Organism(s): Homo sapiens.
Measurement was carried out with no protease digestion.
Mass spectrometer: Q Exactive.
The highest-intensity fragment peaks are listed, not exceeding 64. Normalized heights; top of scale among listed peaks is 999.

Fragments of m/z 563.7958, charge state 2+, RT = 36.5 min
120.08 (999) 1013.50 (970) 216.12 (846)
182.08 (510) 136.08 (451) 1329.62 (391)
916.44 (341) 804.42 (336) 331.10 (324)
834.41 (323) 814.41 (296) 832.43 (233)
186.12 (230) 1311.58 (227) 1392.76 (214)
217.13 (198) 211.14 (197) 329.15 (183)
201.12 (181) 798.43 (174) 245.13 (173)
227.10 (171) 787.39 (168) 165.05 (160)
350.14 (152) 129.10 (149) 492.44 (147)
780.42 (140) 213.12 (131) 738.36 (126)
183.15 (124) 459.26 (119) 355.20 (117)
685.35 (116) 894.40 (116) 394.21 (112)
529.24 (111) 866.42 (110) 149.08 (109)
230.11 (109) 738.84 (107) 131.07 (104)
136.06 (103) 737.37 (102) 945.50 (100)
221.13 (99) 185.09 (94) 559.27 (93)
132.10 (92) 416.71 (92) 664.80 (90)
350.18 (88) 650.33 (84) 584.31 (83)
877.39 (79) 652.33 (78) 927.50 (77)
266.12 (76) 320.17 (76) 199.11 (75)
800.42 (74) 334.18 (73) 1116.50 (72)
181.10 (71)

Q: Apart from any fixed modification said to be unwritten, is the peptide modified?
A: No modifications to list.

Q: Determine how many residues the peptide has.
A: Number of residues: 9.

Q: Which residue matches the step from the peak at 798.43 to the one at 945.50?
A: The gap equals 147.07 and corresponds to phenylalanine (F), which has a residue mass of 147.07.

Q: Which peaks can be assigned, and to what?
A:
| m/z | ion |
|---|---|
| 120.08 | Imm-F |
| 136.08 | Imm-Y |
| 182.08 | y1 |
| 183.15 | a2 |
| 211.14 | b2 |
| 329.15 | y2 |
| 355.20 | internal-PEK |
| 394.21 | y6^2+ |
| 459.26 | internal-KTQT |
| 584.31 | internal-PEKTQ |
| 685.35 | internal-PEKTQT |
| 780.42 | b7-H2O |
| 787.39 | y6 |
| 798.43 | b7 |
| 916.44 | y7 |
| 927.50 | b8-H2O |
| 945.50 | b8 |
| 1013.50 | y8 |

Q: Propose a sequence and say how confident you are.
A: LPEKTQTFY (confidence 0.99)

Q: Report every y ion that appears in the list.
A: y1, y2, y6, y7 and y8.